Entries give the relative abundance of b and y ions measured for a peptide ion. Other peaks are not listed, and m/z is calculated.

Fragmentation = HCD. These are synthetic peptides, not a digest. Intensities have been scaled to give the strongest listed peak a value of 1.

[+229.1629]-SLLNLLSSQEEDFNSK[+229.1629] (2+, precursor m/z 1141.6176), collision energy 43
317.202 0.86 <b1>
376.276 0.25 <y1>
430.286 0.76 <b2>
463.308 0.31 <y2>
543.370 0.54 <b3>
577.351 0.19 <y3>
657.413 1.00 <b4>
724.419 0.27 <y4>
770.497 0.39 <b5>
839.446 0.09 <y5>
883.581 0.13 <b6>
968.489 0.07 <y6>
970.613 0.06 <b7>
1057.646 0.01 <b8>
1097.531 0.05 <y7>
1312.622 0.03 <y9>
1399.654 0.04 <y10>

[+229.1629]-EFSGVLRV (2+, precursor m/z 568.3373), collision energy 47
118.086 0.04 <y1>
274.187 0.07 <y2>
359.213 0.37 <b1>
387.271 0.05 <y3>
506.281 0.17 <b2>
509.798 0.04 <b7²⁺>
543.361 0.05 <y5>
593.313 0.22 <b3>
630.393 0.04 <y6>
650.335 1.00 <b4>
749.403 0.42 <b5>
777.462 0.11 <y7>

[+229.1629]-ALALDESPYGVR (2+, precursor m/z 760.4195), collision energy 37
175.119 0.70 <y1>
274.187 0.05 <y2>
301.207 0.96 <b1>
331.209 0.08 <y3>
414.291 0.55 <b2>
485.328 0.58 <b3>
494.272 0.03 <y4>
591.325 0.22 <y5>
598.413 0.30 <b4>
678.357 0.61 <y6>
713.440 0.85 <b5>
807.400 1.00 <y7>
842.482 0.36 <b6>
922.427 0.19 <y8>
929.514 0.50 <b7>
1035.510 0.24 <y9>
1106.548 0.44 <y10>
1189.630 0.09 <b9>
1219.632 0.38 <y11>
1246.652 0.13 <b10>

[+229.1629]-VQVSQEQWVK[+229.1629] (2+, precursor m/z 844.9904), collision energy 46
329.239 0.88 <b1>
376.276 0.42 <y1>
457.297 1.00 <b2>
475.344 0.17 <y2>
556.366 0.25 <b3>
643.398 0.20 <b4>
661.423 0.09 <y3>
771.456 0.13 <b5>
789.482 0.03 <y4>
900.499 0.14 <b6>
918.525 0.04 <y5>
1028.557 0.05 <b7>

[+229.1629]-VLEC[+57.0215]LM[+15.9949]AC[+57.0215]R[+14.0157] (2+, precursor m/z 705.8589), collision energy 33
189.135 0.52 <y1>
329.239 1.00 <b1>
349.165 0.04 <y2>
420.202 0.10 <y3>
442.323 0.39 <b2>
571.365 0.43 <b3>
731.396 0.30 <b4>
840.352 0.08 <y6>
844.480 0.40 <b5>
969.395 0.12 <y7>
991.515 0.16 <b6>
1062.552 0.11 <b7>
1082.479 0.28 <y8>
1222.583 0.07 <b8>

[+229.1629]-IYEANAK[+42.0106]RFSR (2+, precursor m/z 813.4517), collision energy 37
175.119 0.50 <y1>
262.151 0.10 <y2>
343.254 1.00 <b1>
409.219 0.26 <y3>
496.275 0.18 <y8²⁺>
506.318 0.34 <b2>
560.797 0.04 <y9²⁺>
565.320 0.04 <y4>
609.346 0.15 <b8²⁺>
635.360 0.58 <b3>
642.328 0.09 <y10²⁺>
682.880 0.07 <b9²⁺>
706.397 0.19 <b4>
726.396 0.27 <b10²⁺>
806.463 0.06 <y6>
820.440 0.31 <b5>
891.477 0.31 <b6>
991.543 0.16 <y8>
1061.583 0.18 <b7>
1120.586 0.04 <y9>
1283.649 0.16 <y10>

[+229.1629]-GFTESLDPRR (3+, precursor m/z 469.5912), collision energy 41
166.114 0.03 <y2²⁺>
175.119 0.52 <y1>
214.640 1.00 <y3²⁺>
287.192 0.13 <b1>
331.220 0.02 <y2>
428.273 0.10 <y3>
434.260 0.18 <b2>
535.308 0.13 <b3>
664.350 0.19 <b4>
751.382 0.15 <b5>
864.466 0.02 <b6>
979.493 0.13 <b7>